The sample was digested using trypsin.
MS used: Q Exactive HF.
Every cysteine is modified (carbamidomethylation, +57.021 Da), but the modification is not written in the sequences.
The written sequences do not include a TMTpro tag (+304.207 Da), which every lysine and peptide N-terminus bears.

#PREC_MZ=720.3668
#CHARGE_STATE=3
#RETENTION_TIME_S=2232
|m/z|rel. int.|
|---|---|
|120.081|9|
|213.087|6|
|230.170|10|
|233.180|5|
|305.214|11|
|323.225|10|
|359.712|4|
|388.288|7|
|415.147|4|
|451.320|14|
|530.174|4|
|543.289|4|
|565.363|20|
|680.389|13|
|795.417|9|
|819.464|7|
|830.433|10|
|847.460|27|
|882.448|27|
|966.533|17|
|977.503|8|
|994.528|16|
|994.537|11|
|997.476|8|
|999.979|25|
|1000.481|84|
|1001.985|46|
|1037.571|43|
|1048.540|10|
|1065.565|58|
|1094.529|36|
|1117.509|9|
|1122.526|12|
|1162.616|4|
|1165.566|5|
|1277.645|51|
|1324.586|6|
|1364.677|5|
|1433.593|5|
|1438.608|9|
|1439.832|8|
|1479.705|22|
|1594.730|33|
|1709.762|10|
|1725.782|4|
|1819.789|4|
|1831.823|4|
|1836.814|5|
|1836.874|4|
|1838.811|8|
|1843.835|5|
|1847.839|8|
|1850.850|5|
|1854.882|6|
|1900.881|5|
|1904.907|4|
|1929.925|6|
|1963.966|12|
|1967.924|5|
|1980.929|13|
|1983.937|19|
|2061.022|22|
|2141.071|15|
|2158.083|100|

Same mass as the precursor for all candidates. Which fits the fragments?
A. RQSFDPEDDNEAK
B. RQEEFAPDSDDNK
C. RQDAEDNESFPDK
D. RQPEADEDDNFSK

B (RQEEFAPDSDDNK). b and y ions matched in the spectrum: 1 for A, 17 for B, 1 for C and 1 for D.

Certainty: 99%
Peak identities: 451.320 [y(1)]; 565.363 [y(2)]; 680.389 [y(3)]; 795.417 [y(4)]; 882.448 [y(5)]; 997.476 [y(6)]; 1094.529 [y(7)]; 1165.566 [y(8)]; 359.712 [b(3)^2+]; 847.460 [b(4)]; 994.528 [b(5)]; 1065.565 [b(6)]; 1162.616 [b(7)]; 1277.645 [b(8)]; 1364.677 [b(9)]; 1479.705 [b(10)]; 1594.730 [b(11)]; 830.433 [b(4)-NH3]; 977.503 [b(5)-NH3]; 1048.540 [b(6)-NH3]; 819.464 [a(4)]; 966.533 [a(5)]; 1037.571 [a(6)]; 415.147 [int. PDSD]; 530.174 [int. PDSDD]; 120.081 [immonium F]; 305.214 [tag ion]